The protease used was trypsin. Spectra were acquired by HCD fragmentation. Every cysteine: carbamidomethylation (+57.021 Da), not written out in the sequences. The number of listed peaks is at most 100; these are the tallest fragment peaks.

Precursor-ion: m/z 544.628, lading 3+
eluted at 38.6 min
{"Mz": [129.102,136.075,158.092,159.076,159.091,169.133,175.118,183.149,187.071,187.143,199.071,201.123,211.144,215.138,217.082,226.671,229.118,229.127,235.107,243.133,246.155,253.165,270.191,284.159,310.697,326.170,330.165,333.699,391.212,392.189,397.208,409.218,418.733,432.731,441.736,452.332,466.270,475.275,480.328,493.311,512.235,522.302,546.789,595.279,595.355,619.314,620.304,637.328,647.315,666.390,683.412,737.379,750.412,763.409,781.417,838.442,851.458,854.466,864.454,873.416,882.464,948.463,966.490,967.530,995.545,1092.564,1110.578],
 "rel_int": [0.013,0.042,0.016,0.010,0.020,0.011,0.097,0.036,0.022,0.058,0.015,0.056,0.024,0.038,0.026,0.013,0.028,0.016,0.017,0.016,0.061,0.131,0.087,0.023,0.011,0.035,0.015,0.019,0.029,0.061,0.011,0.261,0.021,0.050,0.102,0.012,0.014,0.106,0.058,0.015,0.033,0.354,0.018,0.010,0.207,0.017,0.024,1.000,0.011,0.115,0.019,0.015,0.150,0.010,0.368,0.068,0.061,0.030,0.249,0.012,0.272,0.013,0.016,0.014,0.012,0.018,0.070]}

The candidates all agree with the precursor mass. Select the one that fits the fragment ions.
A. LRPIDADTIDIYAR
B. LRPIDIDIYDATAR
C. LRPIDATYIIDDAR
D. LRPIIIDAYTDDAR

Answer: A
Tally of matched b and y ions: 19 for A, 5 for B, 9 for C and 4 for D.

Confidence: 0.99
Peak labels: 136.075 = imm. Y; 158.092 = y1-NH3; 159.076 = internal DA-CO; 175.118 = y1; 183.149 = internal PI-CO; 187.071 = internal DA; 187.143 = internal TI-CO; 199.071 = internal DT-H2O; 201.123 = internal ID-CO; 211.144 = internal PI; 215.138 = internal TI; 217.082 = internal DT; 229.118 = internal ID; 229.127 = y2-NH3; 235.107 = internal YA; 246.155 = y2; 253.165 = b2-NH3; 270.191 = b2; 326.170 = internal PID; 330.165 = internal DTI; 333.699 = b6++; 391.212 = b7++; 392.189 = y3-NH3; 397.208 = internal PIDA; 409.218 = y3; 432.731 = b8-H2O++; 441.736 = b8++; 452.332 = a4; 480.328 = b4; 512.235 = internal PIDAD; 522.302 = y4; 546.789 = b10-H2O++; 595.355 = b5; 619.314 = y5-H2O; 620.304 = y5-NH3; 637.328 = y5; 666.390 = b6; 750.412 = y6; 763.409 = b7-H2O; 781.417 = b7; 851.458 = y7; 854.466 = a8; 864.454 = b8-H2O; 882.464 = b8; 966.490 = y8; 995.545 = b9; 1092.564 = b10-H2O; 1110.578 = b10